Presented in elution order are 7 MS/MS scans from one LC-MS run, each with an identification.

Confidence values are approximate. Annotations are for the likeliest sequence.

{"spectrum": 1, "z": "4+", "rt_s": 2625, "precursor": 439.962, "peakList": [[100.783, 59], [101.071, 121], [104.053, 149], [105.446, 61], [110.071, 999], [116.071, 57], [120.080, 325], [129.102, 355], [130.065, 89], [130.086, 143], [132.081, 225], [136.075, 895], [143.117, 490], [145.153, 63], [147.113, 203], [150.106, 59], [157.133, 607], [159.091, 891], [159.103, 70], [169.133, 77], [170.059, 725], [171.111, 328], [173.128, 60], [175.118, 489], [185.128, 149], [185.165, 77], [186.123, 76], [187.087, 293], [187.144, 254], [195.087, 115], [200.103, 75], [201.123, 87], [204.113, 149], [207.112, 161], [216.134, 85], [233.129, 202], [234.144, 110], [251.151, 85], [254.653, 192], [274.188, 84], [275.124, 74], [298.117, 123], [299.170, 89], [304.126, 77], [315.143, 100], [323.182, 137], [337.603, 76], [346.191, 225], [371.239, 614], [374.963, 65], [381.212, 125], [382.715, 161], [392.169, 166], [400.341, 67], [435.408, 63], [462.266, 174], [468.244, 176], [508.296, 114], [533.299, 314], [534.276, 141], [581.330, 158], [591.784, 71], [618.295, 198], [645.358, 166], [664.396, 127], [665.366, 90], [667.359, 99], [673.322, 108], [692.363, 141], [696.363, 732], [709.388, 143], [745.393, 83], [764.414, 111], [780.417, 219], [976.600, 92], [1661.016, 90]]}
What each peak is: 101.07 imm(Q) | 110.07 imm(H) | 136.08 imm(Y) | 159.09 imm(W) | 175.12 y1 | 186.12 y3^2+ | 254.65 y4^2+ | 274.19 y2 | 298.12 b2-NH3 | 315.14 b2 | 323.18 y5^2+ | 371.24 y3 | 508.30 y4 | 534.28 y9^2+ | 591.78 y10^2+ | 645.36 y5 | 673.32 y11^2+
Proposed peptide: WQPYDGHLDHHPVR (0.99)
Bonds covered: 9 of 13
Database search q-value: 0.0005
Order taken from the database: W1-Q2, G6-D9

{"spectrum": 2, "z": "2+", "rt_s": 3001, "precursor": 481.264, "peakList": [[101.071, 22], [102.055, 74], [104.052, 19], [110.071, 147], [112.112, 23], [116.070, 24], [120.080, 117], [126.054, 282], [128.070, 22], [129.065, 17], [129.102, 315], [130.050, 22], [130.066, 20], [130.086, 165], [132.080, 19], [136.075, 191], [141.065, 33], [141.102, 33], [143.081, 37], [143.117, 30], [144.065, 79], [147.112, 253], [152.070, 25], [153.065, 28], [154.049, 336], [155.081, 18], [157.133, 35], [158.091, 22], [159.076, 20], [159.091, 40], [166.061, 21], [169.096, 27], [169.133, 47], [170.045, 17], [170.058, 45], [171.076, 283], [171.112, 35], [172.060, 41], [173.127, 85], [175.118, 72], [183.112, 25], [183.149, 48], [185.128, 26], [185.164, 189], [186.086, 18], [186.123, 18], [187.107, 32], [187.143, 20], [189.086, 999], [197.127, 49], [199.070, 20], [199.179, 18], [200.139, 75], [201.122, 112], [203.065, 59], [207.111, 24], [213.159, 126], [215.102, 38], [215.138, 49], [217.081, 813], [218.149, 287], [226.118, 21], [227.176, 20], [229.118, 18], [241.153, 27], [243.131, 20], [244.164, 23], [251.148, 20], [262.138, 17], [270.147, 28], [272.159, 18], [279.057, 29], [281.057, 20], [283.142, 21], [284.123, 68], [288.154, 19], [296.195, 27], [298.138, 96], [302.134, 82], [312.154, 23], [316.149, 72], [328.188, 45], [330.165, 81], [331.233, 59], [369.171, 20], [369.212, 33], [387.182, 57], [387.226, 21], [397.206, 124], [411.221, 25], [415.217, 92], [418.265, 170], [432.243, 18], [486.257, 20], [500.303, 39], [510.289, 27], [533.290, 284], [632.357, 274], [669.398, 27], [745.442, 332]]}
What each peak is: 102.06 imm(E) | 129.10 y1-H2O | 130.09 y1-NH3 | 147.11 y1 | 157.13 int(IA-CO) | 185.13 int(IA) | 185.16 int(LV-CO) | 187.11 int(VD-CO) | 189.09 a2 | 199.07 b2-H2O | 200.14 y2-H2O | 201.12 y2-NH3 | 203.07 int(DS) | 213.16 int(LV) | 215.10 int(VD) | 215.14 int(EL-CO) | 217.08 b2 | 218.15 y2 | 243.13 int(EL) | 272.16 int(SIA) | 284.12 int(VDS-H2O) | 298.14 int(DSI-H2O) | 302.13 int(VDS) | 312.15 b3-H2O | 316.15 int(DSI) | 328.19 int(LVD) | 330.17 b3 | 331.23 y3 | 411.22 b4-H2O | 415.22 int(LVDS) | 418.27 y4 | 533.29 y5 | 632.36 y6 | 745.44 y7
Proposed peptide: SELVDSIAK (0.99)
Bonds covered: 7 of 8
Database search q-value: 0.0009
Order taken from the database: S1-E2

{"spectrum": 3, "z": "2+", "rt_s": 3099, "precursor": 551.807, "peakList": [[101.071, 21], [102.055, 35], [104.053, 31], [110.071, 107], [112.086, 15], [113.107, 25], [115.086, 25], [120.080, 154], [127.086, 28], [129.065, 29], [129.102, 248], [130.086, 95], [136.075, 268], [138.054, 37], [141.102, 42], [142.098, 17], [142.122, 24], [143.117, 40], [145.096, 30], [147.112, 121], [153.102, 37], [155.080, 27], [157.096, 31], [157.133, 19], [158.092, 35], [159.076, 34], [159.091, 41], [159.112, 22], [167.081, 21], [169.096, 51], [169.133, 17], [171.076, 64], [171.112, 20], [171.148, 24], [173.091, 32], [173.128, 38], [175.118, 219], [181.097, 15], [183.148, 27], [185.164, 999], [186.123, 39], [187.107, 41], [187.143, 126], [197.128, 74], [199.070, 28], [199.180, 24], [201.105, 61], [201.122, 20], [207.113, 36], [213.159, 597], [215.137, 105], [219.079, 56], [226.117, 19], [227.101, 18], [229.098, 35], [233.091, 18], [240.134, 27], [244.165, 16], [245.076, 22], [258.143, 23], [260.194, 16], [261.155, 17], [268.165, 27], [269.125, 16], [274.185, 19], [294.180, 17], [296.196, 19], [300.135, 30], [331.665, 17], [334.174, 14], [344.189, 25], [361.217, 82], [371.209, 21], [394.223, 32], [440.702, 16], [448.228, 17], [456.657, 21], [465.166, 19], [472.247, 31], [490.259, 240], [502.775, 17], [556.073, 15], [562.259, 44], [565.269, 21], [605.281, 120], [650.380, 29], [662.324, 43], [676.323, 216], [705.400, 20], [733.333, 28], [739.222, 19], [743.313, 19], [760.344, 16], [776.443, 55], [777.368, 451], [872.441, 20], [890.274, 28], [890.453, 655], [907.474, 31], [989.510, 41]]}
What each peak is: 102.06 imm(E) | 112.09 imm(R-NH3) | 145.10 int(TA-CO) | 155.08 int(TA-H2O) | 158.09 y1-NH3 | 159.11 int(SV-CO) | 169.10 int(SV-H2O) | 173.09 int(TA) | 175.12 y1 | 185.16 a2 | 187.11 int(SV) | 187.14 int(IT-CO) | 197.13 int(IT-H2O) | 213.16 b2 | 215.14 int(IT) | 245.08 int(DE) | 274.19 y2 | 344.19 y3-NH3 | 361.22 y3 | 472.25 y4-H2O | 490.26 y4 | 605.28 y5 | 676.32 y6 | 760.34 y7-NH3 | 777.37 y7 | 872.44 y8-H2O | 890.45 y8 | 989.51 y9
Proposed peptide: IVITADESVR (0.99)
Bonds covered: 9 of 9
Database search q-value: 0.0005
Order taken from the database: none

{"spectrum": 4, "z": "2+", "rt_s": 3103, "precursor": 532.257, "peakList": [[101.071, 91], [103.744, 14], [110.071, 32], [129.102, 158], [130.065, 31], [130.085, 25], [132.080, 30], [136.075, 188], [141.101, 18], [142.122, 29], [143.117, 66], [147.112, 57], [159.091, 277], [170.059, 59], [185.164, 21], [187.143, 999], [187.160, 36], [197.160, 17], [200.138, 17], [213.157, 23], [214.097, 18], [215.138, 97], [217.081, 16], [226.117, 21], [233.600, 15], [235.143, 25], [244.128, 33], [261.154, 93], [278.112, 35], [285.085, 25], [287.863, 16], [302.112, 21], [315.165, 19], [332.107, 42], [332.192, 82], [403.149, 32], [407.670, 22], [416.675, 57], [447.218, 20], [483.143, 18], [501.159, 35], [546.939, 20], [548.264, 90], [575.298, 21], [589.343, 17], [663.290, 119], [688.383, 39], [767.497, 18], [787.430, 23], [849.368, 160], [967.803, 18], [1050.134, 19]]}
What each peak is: 129.10 y1-H2O | 130.09 y1-NH3 | 147.11 y1 | 159.09 imm(W) | 187.14 a2 | 215.14 b2 | 217.08 int(DT) | 244.13 y2-NH3 | 261.15 y2 | 302.11 int(WD) | 315.17 y3-NH3 | 332.11 int(DTD) | 332.19 y3 | 416.68 y7-NH3^2+ | 447.22 y4 | 548.26 y5 | 663.29 y6 | 849.37 y7
Proposed peptide: TLWDTDANK (0.99)
Bonds covered: 7 of 8
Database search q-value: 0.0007
Order taken from the database: T1-L2

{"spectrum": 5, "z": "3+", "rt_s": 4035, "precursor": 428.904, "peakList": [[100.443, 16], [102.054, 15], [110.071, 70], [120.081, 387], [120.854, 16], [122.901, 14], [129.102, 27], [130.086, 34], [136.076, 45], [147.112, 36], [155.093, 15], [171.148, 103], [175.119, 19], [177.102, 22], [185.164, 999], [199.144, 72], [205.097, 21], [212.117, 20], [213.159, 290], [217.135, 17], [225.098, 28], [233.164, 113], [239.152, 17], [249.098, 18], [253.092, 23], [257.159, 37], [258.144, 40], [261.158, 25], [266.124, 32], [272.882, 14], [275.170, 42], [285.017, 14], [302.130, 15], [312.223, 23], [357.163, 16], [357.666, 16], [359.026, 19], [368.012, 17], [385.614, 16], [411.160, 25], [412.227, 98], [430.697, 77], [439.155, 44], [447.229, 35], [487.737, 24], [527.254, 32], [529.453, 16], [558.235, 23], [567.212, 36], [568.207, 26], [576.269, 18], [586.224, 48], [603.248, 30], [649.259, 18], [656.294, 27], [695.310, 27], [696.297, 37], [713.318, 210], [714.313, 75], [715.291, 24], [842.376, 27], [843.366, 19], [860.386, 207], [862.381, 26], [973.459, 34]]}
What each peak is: 102.05 imm(E) | 110.07 imm(H) | 120.08 imm(F) | 129.10 y1-H2O | 130.09 y1-NH3 | 147.11 y1 | 171.15 int(VV-CO) | 177.10 int(FG-CO) | 185.16 a2 | 199.14 int(VV) | 205.10 int(FG) | 213.16 b2 | 225.10 int(DH-CO) | 233.16 int(LF-CO) | 253.09 int(DH) | 257.16 y2-H2O | 258.14 y2-NH3 | 261.16 int(LF) | 266.12 int(HQ) | 275.17 y2 | 312.22 b3 | 357.16 y6^2+ | 412.23 y3 | 430.70 y7^2+ | 439.16 int(GEDH) | 527.25 y4 | 656.29 y5 | 695.31 y6-H2O | 696.30 y6-NH3 | 713.32 y6 | 842.38 y7-H2O | 843.37 y7-NH3 | 860.39 y7
Proposed peptide: LVVLFGEDHQK (0.99)
Bonds covered: 9 of 10
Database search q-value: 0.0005
Order taken from the database: L1-V2

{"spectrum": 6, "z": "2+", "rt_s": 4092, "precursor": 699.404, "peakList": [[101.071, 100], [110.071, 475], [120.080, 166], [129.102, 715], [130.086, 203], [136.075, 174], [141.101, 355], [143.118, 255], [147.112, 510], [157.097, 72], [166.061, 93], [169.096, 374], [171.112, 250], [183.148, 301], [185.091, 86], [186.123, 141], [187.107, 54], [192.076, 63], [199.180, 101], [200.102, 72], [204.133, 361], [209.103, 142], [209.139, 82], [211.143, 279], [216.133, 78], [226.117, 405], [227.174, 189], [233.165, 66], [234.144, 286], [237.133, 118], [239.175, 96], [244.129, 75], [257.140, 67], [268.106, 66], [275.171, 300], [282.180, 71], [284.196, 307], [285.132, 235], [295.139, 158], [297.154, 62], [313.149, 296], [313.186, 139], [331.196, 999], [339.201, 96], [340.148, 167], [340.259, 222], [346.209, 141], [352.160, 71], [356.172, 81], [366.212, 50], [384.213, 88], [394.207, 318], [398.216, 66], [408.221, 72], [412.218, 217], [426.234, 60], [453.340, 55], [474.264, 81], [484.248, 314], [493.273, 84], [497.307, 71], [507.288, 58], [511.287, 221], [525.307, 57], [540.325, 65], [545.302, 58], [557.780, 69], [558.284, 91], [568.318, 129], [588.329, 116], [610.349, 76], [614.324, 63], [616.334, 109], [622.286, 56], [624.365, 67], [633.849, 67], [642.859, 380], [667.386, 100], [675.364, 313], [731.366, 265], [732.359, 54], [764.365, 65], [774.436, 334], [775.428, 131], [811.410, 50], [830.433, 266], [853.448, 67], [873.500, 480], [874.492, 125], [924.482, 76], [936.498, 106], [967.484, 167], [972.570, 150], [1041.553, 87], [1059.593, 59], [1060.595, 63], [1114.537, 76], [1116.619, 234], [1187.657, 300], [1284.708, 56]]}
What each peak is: 129.10 y1-H2O | 130.09 y1-NH3 | 147.11 y1 | 183.15 a2 | 211.14 b2 | 216.13 y2-H2O | 226.12 int(PAG) | 234.14 y2 | 244.13 int(GSV) | 282.18 b3 | 313.15 int(PAGS) | 313.19 y3-H2O | 331.20 y3 | 339.20 b4 | 408.22 b5-H2O | 412.22 int(PAGSV) | 426.23 b5 | 507.29 b6-H2O | 511.29 int(PAGSVV) | 588.33 y6 | 624.37 b7 | 633.85 y14-H2O^2+ | 642.86 y14^2+ | 675.36 y7 | 774.44 y8 | 873.50 y9 | 972.57 y10 | 1059.59 y11 | 1060.60 y11 isotope | 1116.62 y12 | 1187.66 y13 | 1284.71 y14
Proposed peptide: IPAGSVVVSGSLPSK (0.99)
Bonds covered: 12 of 14
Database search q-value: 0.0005
Order taken from the database: G10-L12

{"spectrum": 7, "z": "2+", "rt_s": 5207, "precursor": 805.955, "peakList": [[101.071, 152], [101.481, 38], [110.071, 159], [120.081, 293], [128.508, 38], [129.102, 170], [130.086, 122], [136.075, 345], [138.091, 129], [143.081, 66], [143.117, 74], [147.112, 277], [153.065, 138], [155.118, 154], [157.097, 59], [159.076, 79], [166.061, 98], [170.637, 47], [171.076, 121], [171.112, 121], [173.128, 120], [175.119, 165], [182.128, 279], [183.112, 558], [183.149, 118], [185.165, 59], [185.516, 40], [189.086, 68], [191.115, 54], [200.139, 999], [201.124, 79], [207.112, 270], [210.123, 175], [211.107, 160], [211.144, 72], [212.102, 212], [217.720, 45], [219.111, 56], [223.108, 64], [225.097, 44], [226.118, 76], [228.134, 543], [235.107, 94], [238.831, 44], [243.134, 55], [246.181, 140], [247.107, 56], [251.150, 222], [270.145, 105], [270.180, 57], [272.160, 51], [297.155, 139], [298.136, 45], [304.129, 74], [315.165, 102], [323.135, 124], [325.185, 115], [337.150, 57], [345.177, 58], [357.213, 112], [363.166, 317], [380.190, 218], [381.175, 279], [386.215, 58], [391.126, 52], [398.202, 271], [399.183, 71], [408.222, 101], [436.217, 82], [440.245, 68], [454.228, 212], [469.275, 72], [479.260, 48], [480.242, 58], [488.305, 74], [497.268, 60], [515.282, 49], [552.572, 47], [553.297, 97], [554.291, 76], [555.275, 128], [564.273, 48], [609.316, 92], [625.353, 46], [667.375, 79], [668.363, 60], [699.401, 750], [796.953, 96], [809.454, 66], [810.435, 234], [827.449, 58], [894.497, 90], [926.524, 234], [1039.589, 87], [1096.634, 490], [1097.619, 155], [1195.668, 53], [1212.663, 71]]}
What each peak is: 101.07 a1 | 129.10 y1-H2O | 130.09 y1-NH3 | 143.12 int(GL-CO) | 147.11 y1 | 157.10 int(VG) | 171.08 int(ST-H2O) | 171.11 int(GL) | 173.13 int(TV-CO) | 183.11 int(TV-H2O) | 189.09 int(ST) | 200.14 a2 | 201.12 int(TV) | 210.12 b2-H2O | 211.11 b2-NH3 | 212.10 int(PN) | 226.12 int(QP) | 228.13 b2 | 243.13 int(LE) | 246.18 y2 | 270.18 int(VGL) | 297.16 b3-H2O | 298.14 b3-NH3 | 315.17 b3 | 325.19 int(VQP) | 345.18 int(STVG) | 357.21 y3-H2O | 398.20 b4-H2O | 399.18 b4-NH3 | 454.23 int(PNLE) | 488.31 y4 | 497.27 b5-H2O | 515.28 b5 | 553.30 int(PNLEV) | 554.29 b6-H2O | 555.28 b6-NH3 | 667.38 b7-H2O | 668.36 b7-NH3 | 699.40 y6 | 796.95 prec-H2O^2+ | 809.45 y7-H2O | 810.44 y7-NH3 | 894.50 b9-H2O | 926.52 y8 | 1096.63 y10
Proposed peptide: QVSTVGLVQPNLEVK (0.99)
Bonds covered: 8 of 14
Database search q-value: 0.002
Order taken from the database: Q1-V2, T4-V5, G6-L7, V8-Q9, P10-N11, L12-E13

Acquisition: Digestion enzyme: trypsin. For these measurements the instrument was Q Exactive and fragmentation was done by HCD.